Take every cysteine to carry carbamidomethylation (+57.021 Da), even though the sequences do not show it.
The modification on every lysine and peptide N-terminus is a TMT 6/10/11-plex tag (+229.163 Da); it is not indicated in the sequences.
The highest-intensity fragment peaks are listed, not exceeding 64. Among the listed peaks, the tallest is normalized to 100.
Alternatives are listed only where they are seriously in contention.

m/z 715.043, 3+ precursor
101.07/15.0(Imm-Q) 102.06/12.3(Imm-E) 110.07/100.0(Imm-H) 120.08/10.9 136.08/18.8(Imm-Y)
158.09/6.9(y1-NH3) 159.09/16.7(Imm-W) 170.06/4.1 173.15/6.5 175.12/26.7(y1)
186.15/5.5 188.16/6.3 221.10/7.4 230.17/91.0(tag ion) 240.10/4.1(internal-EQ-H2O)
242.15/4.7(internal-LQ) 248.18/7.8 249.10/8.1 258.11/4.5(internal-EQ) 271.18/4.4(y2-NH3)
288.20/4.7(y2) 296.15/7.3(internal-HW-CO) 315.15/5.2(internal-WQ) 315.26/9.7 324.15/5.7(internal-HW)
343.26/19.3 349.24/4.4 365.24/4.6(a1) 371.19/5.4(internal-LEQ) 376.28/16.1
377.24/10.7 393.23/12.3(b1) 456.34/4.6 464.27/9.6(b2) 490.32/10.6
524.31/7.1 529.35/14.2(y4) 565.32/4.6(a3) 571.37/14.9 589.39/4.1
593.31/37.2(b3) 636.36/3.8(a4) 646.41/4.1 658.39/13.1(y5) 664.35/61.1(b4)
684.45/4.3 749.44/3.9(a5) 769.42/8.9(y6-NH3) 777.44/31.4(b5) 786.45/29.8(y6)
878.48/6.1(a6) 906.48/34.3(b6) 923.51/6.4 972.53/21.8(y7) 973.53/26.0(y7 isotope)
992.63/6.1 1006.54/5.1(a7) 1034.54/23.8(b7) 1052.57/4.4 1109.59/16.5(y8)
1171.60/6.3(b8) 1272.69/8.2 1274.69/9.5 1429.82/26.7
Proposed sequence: YAEALEQHWQELQLR
Reliability: high, 99%
Modified residues: only the fixed ones
Elemental formula: C94[13C]4H148N25[15N]O28
Theoretical neutral mass: 2142.1061 Da
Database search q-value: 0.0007
From protein: Tonsoku-like protein (TONSL, Q96HA7)
Protein positions: 43-57
Taxon: Homo sapiens

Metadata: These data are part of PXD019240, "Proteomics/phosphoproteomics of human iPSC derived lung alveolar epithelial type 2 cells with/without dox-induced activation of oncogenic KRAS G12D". The sample material stems from Homo sapiens. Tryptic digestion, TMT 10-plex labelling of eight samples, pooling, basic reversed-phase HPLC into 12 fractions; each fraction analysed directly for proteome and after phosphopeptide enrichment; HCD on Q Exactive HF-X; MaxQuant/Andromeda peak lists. The sample: strain: iPSC line with NKX2-1 GFP and SFTPC tdTomato reporters; material: iPSC-derived alveolar epithelial type 2 cells; genotype: doxycycline-inducible KRAS G12D in AAVS1; extract: whole proteome; tmt mix: doxycycline vs vehicle. The proteins were cleaved with trypsin. Run on Q Exactive HF-X. Charge deconvolution was applied to those fragments whose charge was readable.